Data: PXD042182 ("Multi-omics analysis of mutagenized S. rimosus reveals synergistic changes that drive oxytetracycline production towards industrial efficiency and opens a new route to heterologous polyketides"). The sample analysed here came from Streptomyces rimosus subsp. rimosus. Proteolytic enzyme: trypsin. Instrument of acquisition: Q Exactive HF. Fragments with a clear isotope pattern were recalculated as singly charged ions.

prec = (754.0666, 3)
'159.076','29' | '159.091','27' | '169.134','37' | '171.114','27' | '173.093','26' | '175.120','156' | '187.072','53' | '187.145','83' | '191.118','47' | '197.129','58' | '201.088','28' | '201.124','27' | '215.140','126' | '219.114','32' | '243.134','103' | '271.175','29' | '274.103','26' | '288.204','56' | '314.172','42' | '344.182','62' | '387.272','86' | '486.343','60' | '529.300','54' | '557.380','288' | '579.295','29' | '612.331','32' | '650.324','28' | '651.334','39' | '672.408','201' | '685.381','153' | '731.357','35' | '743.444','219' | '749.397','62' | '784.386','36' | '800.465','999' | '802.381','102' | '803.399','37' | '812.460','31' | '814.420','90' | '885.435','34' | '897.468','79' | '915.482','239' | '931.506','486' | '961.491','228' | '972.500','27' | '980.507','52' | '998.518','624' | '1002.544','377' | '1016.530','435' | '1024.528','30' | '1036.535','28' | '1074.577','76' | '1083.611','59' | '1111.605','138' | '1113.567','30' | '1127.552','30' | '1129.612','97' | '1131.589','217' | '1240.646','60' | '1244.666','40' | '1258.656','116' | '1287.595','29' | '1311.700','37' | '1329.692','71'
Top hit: GESLKDTALTLEAMGADAVVIR
Est. probability: 0.99
Modified residues: none
Molecular formula: C96H166N26O34S
Monoisotopic mass: 2259.1780 Da
Explained intensity: 80%
Backbone bonds with an ion: 16 of 21
Protein: Aspartate carbamoyltransferase (pyrB, A0ABY3ZA94)
Stretches of unproven order: G1-E2, L4-T7, A8-L9
Fragment matches:
800.465 y8
998.518 b10-H2O
931.506 y9
1016.530 b10
1002.544 y10
557.380 y5
915.482 b9
743.444 y7
1131.589 y11
672.408 y6
175.120 y1
1111.605 b11-H2O
215.140 internal LT
1258.656 b12
243.134 internal LE
1129.612 b11
387.272 y3
187.145 internal LT-CO
897.468 b9-H2O
1329.692 b13
344.182 internal TLE
1240.646 b12-H2O
486.343 y4
197.129 internal LT-H2O
288.204 y2
187.072 b2
314.172 internal LEA
1244.666 y12
784.386 b8-H2O
731.357 b7
1113.567 y11-H2O
159.076 a2
271.175 y2-NH3
201.088 internal EA
201.124 internal SL
171.114 internal AV
274.103 b3
173.093 internal TA